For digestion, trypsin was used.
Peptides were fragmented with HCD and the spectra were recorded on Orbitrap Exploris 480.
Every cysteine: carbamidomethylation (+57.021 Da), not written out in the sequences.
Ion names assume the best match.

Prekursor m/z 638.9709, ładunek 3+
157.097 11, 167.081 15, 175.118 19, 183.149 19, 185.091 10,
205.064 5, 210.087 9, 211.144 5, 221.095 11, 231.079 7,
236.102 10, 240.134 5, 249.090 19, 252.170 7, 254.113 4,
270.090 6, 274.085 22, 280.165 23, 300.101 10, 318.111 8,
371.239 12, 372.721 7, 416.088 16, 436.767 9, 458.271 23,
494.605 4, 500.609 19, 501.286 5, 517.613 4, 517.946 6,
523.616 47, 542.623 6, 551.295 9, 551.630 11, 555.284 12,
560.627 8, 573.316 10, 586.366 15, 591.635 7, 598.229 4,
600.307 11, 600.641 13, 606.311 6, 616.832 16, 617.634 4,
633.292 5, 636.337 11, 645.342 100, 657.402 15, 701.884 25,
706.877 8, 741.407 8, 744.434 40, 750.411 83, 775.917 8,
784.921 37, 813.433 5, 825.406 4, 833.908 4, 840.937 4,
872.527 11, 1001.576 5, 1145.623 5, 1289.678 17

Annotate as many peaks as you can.
ion	m/z
y1	175.118
y3	371.239
y4	458.271
y5	586.366
y6	657.402
y7	744.434
y7^2	372.721
y8	872.527
y8^2	436.767
y9	1001.576
y9^2	501.286
y11	1145.623
y11^2	573.316
y12^2	616.832
y13	1289.678
y13^2	645.342
y14^2	701.884
y15^2	750.411
y15^3	500.609
y16^2	833.908
b2	249.090
b3	416.088
y13-H2O^2	636.337
y15-H2O^2	741.407
y16-H3PO4^2	784.921
b2-CH4SO	185.091
b2-H2O	231.079
b3-H3PO4	318.111
a2	221.095
precursor-H3PO4^3	606.311
precursor-CH4SO^3	617.634
precursor-NH3^3	633.292
internal PI-CO	183.149
internal PI	211.144

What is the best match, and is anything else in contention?
#1 M(+15.99)TS(+79.97)PIGSGSEKSAKSPVR (99%)